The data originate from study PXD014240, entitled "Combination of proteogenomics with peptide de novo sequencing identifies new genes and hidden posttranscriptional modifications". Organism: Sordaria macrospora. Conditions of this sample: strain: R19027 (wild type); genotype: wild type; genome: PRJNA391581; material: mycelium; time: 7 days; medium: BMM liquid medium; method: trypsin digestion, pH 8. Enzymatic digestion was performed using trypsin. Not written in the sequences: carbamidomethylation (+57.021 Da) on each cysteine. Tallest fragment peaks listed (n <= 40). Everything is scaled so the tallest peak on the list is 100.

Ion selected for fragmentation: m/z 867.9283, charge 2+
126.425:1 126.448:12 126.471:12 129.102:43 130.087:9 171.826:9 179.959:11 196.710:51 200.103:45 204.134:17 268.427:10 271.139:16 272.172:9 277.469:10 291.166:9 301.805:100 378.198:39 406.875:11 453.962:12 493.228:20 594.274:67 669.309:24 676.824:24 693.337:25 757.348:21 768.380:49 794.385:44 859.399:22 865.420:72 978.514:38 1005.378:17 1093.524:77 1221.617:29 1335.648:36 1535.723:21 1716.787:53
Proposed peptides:
1) AQAENKDIATVTDSSGK (prob. 0.99)
Modified residues: none; Chemical formula: C70H119N21O30; Precursor error: -0.6 ppm; Explained intensity: 60%; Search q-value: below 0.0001; Source protein: Acyl-CoA desaturase (SMACR_01733, A0A8S9A0Z2)
Peaks accounted for:
129.102,y1-H2O
130.087,y1-NH3
200.103,b2
204.134,y2
271.139,b3
291.166,y3
378.198,y4
493.228,y5
594.274,y6
693.337,y7
757.348,b7
768.380,y15++
794.385,y8
859.399,p-NH3++
865.420,y9
978.514,y10
1093.524,y11
1221.617,y12